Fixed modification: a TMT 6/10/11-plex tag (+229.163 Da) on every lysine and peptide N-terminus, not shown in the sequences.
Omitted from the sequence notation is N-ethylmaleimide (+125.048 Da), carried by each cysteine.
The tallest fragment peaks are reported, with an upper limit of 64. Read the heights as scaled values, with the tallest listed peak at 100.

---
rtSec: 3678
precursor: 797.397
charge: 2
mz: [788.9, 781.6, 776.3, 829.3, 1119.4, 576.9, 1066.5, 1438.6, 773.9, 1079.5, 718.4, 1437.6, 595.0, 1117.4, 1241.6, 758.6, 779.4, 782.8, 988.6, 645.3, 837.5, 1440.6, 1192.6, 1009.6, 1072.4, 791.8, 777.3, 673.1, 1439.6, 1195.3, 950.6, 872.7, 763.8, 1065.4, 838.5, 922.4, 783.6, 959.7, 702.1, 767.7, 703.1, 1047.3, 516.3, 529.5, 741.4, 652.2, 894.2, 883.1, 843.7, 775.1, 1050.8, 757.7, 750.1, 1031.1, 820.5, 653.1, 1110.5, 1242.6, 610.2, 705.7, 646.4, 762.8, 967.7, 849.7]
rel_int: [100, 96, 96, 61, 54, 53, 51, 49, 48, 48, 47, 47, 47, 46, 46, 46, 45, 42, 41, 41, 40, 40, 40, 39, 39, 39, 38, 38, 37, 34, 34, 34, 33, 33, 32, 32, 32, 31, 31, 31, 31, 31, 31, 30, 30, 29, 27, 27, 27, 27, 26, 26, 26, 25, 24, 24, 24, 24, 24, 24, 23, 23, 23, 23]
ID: GLQ[+0.9840]GSFEELCR, very weak
Precursor neutral mass: 1592.779 Da
Peaks accounted for:
516.3,y3+
529.5,b3+
645.3,y4+
820.5,b6+
1065.4,y8+

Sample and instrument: The sample material stems from Mus musculus. Proteolytic enzyme: trypsin. Mass spectrometer LTQ Orbitrap Velos, fragmentation CID. Low-resolution MS/MS; allow 0.5 m/z on fragment masses.